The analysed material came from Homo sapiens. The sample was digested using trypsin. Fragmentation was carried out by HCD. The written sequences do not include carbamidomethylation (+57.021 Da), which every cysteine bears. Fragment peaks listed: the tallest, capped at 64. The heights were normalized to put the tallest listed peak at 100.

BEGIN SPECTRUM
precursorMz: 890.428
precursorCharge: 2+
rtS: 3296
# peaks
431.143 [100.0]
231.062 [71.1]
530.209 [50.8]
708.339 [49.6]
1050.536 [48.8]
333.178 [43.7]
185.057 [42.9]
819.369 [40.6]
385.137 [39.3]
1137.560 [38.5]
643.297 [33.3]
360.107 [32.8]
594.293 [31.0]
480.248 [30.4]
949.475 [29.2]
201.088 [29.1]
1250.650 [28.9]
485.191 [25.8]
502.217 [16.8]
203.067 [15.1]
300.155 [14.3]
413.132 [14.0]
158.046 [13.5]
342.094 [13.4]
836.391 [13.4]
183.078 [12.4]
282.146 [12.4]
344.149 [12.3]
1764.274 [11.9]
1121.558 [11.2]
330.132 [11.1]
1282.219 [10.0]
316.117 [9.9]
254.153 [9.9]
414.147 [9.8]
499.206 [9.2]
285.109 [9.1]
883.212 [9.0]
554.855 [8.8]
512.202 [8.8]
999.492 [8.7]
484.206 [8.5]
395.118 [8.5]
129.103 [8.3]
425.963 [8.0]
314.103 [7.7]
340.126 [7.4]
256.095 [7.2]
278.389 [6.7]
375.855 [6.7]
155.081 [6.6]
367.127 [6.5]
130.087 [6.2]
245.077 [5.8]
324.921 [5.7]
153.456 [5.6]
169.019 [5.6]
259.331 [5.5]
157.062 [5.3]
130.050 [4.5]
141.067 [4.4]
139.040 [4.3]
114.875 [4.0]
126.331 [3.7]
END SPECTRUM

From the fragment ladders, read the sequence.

The precursor's neutral mass is 1778.841 Da, given m/z 890.428 and charge 2+.

y ions, from the C-terminus, starting at water plus a proton (19.018):
y 333.178: +314.160 = a gap that fits K + W (order open)
y 480.248: +147.070 = F
y 594.293: +114.045 = N
y 708.339: +114.046 = N
y 836.391: +128.052 = Q
y 949.475: +113.084 = L/I
y 1050.536: +101.061 = T
y 1137.560: +87.024 = S
y 1250.650: +113.090 = L/I
Subtracting the last y ion from MH+: 529.20 = a gap that this step does not resolve

Series: b; read from: N-terminus; start: a proton (1.007):
b2 231.062: +230.055 = possibly D + D
b3 360.107: +129.045 = E
b4 431.143: +71.036 = A
b5 530.209: +99.066 = V
b6 643.297: +113.088 = L/I

These steps get as far as [230.055]EAVLSTLQNNF[314.160], leaving the gaps open. Mass does not tell L from I, so L stands for either.

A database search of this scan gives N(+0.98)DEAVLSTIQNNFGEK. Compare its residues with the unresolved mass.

The gap of 230.055 is N(+0.98)D, calculated 230.054.
The gap of 314.160 is GEK, calculated 314.159.
Peptide mass: 1778.832 Da (calculated).

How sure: high
Fragment annotation: 333.178 [y3]; 480.248 [y4]; 594.293 [y5]; 708.339 [y6]; 836.391 [y7]; 949.475 [y8]; 1050.536 [y9]; 1137.560 [y10]; 1250.650 [y11]; 231.062 [b2]; 360.107 [b3]; 431.143 [b4]; 530.209 [b5]; 643.297 [b6]; 129.103 [y1-H2O]; 130.087 [y1-NH3]; 819.369 [y7-NH3]; 342.094 [b3-H2O]; 413.132 [b4-H2O]; 512.202 [b5-H2O]; 203.067 [a2]; 502.217 [a5]; 183.078 [EA-H2O internal]; 201.088 [EA internal]; 245.077 [DE internal]; 282.146 [EAV-H2O internal]; 300.155 [EAV internal]; 316.117 [DEA internal]